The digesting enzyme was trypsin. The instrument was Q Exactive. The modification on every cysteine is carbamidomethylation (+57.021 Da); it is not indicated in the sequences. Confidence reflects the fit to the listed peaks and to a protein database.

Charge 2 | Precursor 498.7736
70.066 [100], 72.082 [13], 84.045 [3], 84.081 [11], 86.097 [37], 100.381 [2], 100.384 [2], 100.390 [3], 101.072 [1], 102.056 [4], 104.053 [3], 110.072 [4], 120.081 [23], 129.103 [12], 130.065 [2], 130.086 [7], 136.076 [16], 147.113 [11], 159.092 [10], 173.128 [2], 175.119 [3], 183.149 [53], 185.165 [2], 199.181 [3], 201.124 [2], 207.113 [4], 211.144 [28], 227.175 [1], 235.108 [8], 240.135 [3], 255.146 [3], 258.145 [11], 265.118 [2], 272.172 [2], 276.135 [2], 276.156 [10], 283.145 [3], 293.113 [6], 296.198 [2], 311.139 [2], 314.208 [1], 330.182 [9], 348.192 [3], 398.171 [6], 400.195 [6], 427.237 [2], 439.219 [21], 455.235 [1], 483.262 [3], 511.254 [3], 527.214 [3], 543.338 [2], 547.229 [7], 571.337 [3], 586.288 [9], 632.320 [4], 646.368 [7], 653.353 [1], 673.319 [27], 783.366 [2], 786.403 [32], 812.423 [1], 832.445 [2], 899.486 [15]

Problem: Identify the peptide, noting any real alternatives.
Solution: PLISFYEK
Probability: 99%

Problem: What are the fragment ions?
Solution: 147.113 -> y1 +K, 276.156 -> y2 +E, 439.219 -> y3 +Y, 586.288 -> y4 +F, 673.319 -> y5 +S, 786.403 -> y6 +I, 899.486 -> y7 +L, 211.144 -> b2 +PL, 129.103 -> y1-H2O, 130.086 -> y1-NH3, 258.145 -> y2-H2O, 183.149 -> a2, 173.128 -> int IS-CO, 199.181 -> int LI-CO, 201.124 -> int IS, 207.113 -> int SF-CO, 227.175 -> int LI, 235.108 -> int SF, 265.118 -> int YE-CO, 283.145 -> int FY-CO, 293.113 -> int YE, 296.198 -> int LIS-H2O, 311.139 -> int FY, 314.208 -> int LIS, 330.182 -> int ISF-H2O, 348.192 -> int ISF, 398.171 -> int SFY, 511.254 -> int ISFY, 527.214 -> int SFYE, 70.066 -> imm(P), 84.045 -> imm(E-H2O), 84.081 -> imm(K-NH3), 86.097 -> imm(L/I), 102.056 -> imm(E), 120.081 -> imm(F), 136.076 -> imm(Y)

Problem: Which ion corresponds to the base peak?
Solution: The peak at m/z 70.066 belongs to imm(P), i.e. the immonium ion of proline.

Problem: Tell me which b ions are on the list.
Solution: b2.

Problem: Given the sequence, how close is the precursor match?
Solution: Using the theoretical m/z of 498.7737, one obtains an error of -0.1 ppm.